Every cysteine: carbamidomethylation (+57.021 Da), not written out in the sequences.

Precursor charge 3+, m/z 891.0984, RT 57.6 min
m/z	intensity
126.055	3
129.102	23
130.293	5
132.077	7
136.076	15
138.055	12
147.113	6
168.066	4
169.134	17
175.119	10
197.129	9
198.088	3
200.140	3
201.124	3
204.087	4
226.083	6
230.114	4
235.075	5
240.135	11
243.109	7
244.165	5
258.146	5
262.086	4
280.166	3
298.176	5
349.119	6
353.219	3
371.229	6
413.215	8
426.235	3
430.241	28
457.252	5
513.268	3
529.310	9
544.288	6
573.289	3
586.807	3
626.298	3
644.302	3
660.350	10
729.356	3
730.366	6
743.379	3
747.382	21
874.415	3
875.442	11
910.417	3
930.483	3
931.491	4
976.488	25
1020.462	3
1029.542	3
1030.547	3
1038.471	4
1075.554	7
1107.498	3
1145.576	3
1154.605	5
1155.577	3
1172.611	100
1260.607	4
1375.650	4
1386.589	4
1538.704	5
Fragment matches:
| m/z | ion |
|---|---|
| 175.119 | y1 +R |
| 430.241 | y4 +PSA |
| 529.310 | y5 +V |
| 660.350 | y6 +M |
| 747.382 | y7 +S |
| 875.442 | y8 +Q |
| 976.488 | y9 +T |
| 1075.554 | y10 +V |
| 1172.611 | y11 +P |
| 586.807 | y11^2+ |
| 258.146 | b2 +EK |
| 371.229 | b3 +L |
| 573.289 | b5 +SD |
| 910.417 | b8 +SSY |
| 1038.471 | b9 +Q |
| 1386.589 | b12 +SM[+15.9949]N |
| 413.215 | y4-NH3 |
| 1154.605 | y11-H2O |
| 1155.577 | y11-NH3 |
| 240.135 | b2-H2O |
| 353.219 | b3-H2O |
| 1020.462 | b9-H2O |
| 169.134 | int PV-CO |
| 197.129 | int PV |
| 201.124 | int LS |
| 230.114 | int TQ |
| 235.075 | int SM[+15.9949] |
| 262.086 | int M[+15.9949]N |
| 280.166 | int PVT-H2O |
| 298.176 | int PVT |
| 349.119 | int SM[+15.9949]N |
| 426.235 | int PVTQ |
| 513.268 | int PVTQS |
| 136.076 | Y immonium |
Putative peptide: EKLSDSSYQSM[+15.9949]NIPVTQSMVPSAR
P(correct): 99%
Mods: oxidation on M11; Chemical formula: C111H183N31O41S2; Monoisotopic mass: 2670.2629 Da; Precursor mass error: +3.9 ppm; Share of listed intensity explained: 71%; Cleavages seen: 15 of 23; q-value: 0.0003

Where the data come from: Protease used: trypsin. Instrument used: Q Exactive. Fragmentation used: HCD.